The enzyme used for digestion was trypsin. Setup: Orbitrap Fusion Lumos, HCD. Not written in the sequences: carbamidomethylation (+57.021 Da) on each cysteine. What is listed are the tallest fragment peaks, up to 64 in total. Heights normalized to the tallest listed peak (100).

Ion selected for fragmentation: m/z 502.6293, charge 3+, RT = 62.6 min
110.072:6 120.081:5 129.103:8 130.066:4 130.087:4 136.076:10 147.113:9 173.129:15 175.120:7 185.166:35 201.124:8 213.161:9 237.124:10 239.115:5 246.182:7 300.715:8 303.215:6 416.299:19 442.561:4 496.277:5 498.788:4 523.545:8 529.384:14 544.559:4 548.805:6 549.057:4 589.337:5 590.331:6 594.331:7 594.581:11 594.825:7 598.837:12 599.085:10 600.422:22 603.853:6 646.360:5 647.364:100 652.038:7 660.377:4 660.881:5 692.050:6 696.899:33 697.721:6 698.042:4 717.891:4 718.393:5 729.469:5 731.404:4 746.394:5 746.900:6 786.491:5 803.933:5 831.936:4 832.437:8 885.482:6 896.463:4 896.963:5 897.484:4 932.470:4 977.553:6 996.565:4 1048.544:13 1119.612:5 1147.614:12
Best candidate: LVSNDRLVLSYVK (very strong)
Formula: C68H116N18O20 | Mass error: +3.1 ppm | Order not fixed by the main ion series: N4-L9, S10-Y11
Fragment assignments:
129.103  y1-H2O
130.087  y1-NH3
136.076  immonium Y
147.113  y1
185.166  a2
213.161  b2
246.182  y2
496.277  y4
603.853  y10 2+
647.364  y11 2+
696.899  y12 2+
Likely interfering peptide: ISLTHSLTRVPINDGNGEAILKR, charge 5, m/z 501.69; its peaks: y1 175.120, b2 201.124, y2 303.215, y3 416.299, y4 529.384, y5 600.422, y6 729.469, y7 786.491